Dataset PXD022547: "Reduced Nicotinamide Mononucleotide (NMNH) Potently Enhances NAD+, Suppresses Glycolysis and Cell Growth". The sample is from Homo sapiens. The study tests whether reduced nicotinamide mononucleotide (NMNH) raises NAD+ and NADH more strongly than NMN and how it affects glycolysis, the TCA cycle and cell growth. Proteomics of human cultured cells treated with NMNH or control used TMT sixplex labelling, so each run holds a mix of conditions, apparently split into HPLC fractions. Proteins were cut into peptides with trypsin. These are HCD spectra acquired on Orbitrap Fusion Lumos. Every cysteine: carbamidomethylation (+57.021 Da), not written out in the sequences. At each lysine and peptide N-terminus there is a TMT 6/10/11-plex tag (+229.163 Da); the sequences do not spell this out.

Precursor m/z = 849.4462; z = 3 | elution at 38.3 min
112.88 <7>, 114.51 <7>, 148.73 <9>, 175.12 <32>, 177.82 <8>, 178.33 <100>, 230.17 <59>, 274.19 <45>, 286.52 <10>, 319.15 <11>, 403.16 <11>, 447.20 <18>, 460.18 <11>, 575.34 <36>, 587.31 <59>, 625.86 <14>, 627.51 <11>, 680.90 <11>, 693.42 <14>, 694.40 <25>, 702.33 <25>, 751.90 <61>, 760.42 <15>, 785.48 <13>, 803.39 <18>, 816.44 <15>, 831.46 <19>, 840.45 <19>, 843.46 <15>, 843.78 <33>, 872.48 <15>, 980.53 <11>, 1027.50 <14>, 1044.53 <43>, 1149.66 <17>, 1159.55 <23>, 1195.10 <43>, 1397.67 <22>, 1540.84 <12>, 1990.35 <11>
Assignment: GYLNKDTHDQLSEPSEVR
Conf.: fairly confident, 90%
Alternative assignments: -
Calculated mass: 2545.3178 Da
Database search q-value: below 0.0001
Protein: Plectin (PLEC, Q15149)
Stretches of unproven order: G1-D6, Q10-L11, S12-E13, P14-E16
Matched peaks: 175.12: y(1), 274.19: y(2), 587.31: y(5), 803.39: y(7), 1044.53: y(9), 1159.55: y(10), 1397.67: y(12), 1149.66: b(6), 575.34: b(6)++, 625.86: b(7)++, 694.40: b(8)++, 751.90: b(9)++, 872.48: b(11)++, 980.53: b(13)++, 1027.50: y(9)-NH3, 843.46: precursor-H2O+++, 843.78: precursor-NH3+++, 230.17: tag ion